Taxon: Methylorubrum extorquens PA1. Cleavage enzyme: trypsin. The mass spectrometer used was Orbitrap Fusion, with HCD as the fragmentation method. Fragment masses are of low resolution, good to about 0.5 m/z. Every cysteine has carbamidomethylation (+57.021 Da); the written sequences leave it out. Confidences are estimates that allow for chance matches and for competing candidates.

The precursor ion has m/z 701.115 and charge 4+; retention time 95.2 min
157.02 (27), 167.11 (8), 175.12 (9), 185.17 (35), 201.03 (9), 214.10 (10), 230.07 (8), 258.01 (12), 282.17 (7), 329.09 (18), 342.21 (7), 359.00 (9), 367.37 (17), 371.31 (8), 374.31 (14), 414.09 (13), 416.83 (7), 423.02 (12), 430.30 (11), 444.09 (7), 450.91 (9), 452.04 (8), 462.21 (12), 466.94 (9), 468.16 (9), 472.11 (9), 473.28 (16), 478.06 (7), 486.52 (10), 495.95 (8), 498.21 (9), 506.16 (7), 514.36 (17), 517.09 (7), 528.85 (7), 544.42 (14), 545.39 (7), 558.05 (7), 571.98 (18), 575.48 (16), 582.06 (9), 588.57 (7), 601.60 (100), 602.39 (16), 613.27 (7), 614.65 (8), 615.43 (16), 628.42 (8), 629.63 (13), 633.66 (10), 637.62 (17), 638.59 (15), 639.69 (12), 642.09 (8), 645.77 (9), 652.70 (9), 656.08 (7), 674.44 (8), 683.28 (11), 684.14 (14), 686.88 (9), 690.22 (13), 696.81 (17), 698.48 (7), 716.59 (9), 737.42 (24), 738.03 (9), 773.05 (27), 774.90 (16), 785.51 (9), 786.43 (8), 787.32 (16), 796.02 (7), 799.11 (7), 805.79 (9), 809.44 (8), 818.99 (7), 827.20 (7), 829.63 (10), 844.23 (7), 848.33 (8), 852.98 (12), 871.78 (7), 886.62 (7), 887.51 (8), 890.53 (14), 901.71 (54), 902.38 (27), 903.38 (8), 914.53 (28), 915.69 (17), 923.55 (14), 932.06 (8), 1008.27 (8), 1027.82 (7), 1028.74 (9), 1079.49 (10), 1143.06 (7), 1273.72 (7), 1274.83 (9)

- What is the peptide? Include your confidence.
  AIICESIVNPCATVMDIEGIAAVAKR
Est. probability: 99%

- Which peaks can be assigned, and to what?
  601.60 [y17(3+)], 901.71 [y17(2+)], 185.17 [b2], 914.53 [y9], 773.05 [y15(2+)], 737.42 [y14(2+)], 571.98 [y11(2+)], 696.81 [precursor-18(4+)], 915.69 [y9 13C], 514.36 [y10(2+)], 615.43 [y6], 473.28 [y4], 787.32 [b7], 374.31 [y3], 544.42 [y5], 852.98 [y16(2+)], 430.30 [a4], 785.51 [y8], 686.88 [y13(2+)], 175.12 [y1], 1008.27 [y19(2+)], 167.11 [b2-18], 674.44 [b6], 886.62 [b8], 1273.72 [y12]

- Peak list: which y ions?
  y1, y3, y4, y5, y6, y8, y9, y10, y11, y12, y13, y14, y15, y16, y17 and y19.

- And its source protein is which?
  Aminotransferase class I/II-fold pyridoxal phosphate-dependent enzyme (KEC54_17430, A0AAX3W9V1), residues 153 to 178; number of other genes with the same peptide: 2.

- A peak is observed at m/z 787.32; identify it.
  At m/z 787.32: b7, corresponding to the first 7 residues (AIICESI), charge 1+.